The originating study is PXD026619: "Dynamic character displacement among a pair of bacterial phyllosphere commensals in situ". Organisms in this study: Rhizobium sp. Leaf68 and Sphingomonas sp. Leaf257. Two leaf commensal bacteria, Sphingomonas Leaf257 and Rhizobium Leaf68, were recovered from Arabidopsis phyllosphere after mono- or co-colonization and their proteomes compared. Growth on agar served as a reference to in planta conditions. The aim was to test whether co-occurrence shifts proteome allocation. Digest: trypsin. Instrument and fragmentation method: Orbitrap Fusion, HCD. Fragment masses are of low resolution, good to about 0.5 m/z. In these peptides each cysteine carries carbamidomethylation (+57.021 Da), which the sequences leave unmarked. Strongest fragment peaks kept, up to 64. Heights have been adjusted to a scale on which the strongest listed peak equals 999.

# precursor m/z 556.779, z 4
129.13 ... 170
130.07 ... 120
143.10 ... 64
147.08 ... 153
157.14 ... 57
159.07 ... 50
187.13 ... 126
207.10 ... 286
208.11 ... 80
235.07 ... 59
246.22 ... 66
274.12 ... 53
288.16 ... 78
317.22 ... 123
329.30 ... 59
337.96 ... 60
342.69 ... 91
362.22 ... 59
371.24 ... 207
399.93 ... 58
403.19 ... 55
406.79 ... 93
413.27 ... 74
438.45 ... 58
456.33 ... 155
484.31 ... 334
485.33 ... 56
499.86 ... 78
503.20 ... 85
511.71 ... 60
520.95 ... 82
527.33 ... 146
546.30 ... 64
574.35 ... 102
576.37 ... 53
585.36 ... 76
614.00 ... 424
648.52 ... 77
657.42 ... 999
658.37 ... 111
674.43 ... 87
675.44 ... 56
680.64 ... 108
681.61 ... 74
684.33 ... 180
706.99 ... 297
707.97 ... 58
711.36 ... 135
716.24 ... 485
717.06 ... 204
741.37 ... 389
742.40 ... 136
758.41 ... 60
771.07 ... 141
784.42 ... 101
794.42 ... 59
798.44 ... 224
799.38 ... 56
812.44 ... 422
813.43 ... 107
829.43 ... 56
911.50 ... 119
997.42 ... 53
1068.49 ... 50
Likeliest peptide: RQGAAAEGAVSGEELSHAADAVK - secure
Modifications: none
Matched intensity: 68%
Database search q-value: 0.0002
Observed mass: 2223.087 Da
Interpreted peaks: a1 or y1-H2O 129.13, b2(2+) 143.10, y1 147.08, y3(2+) 159.07, b4(2+) 207.10, y2 246.22, y3 317.22, b7(2+) 342.69, b8(2+) 371.24, b9(2+) 406.79, b4 413.27, b5 484.31, b11(2+) 499.86, y5 503.20, y10(2+) 520.95, a6 527.33, y6 574.35, y11-H2O(2+) 576.37, y11(2+) 585.36, y12(2+) 614.00, b14(2+) or y13(2+) 657.42, b7 684.33, y14(2+) 706.99, y7 711.36, b8 741.37, y16(2+) 771.07, a9 784.42, b9-H2O 794.42, y8 798.44, y8 isotope 799.38, b9 812.44, b9 isotope 813.43, y9 or b10 911.50